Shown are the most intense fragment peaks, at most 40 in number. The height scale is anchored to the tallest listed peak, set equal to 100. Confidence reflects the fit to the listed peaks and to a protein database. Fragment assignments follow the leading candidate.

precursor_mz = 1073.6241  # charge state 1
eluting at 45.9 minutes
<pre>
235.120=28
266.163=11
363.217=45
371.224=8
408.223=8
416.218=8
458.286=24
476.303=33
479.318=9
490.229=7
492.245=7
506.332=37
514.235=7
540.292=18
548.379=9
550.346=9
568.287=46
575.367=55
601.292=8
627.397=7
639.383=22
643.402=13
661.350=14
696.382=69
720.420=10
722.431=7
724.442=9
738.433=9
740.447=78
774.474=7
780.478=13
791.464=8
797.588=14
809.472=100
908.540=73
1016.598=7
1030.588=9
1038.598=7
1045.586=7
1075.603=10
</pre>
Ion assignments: internal PH (235.120), internal HK (266.163), internal PHK (363.217), internal PHKL (476.303), y4 (506.332), a5 (540.292), b5 (568.287), internal PHKLV (575.367), y5 (643.402), b6 (696.382), y6 (740.447), b7-H2O (791.464), b7 (809.472), b8 (908.540), y8 (1016.598)
Call: GIYPHKLVF
Assignment confidence: firm, 99%
Modifications: none
Formula: C54H80N12O11
Error: +9.2 ppm
Share of listed intensity explained: 72%
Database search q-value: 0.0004
Source protein: Large ribosomal subunit protein eL6 (RPL6, Q02878)
Protein's organism: Homo sapiens
Order not fixed by the main ion series: I2-Y3

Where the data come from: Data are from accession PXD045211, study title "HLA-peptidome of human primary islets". Organism(s): Homo sapiens. The study asks how interferon-alpha changes the HLA class I peptide repertoire presented by pancreatic beta cells, relevant to type 1 diabetes. This dataset holds the validation arm: HLA-I-bound peptides eluted from untreated primary human islet preparations from two non-diabetic donors, each injected twice. The sample: material: pancreatic islets; clinical group: non-diabetic donor; treatment: none (untreated); extract: HLA class I-bound peptides (W6/32 immunoprecipitation). Prep note: protease digestion skipped. Recorded on timsTOF SCP.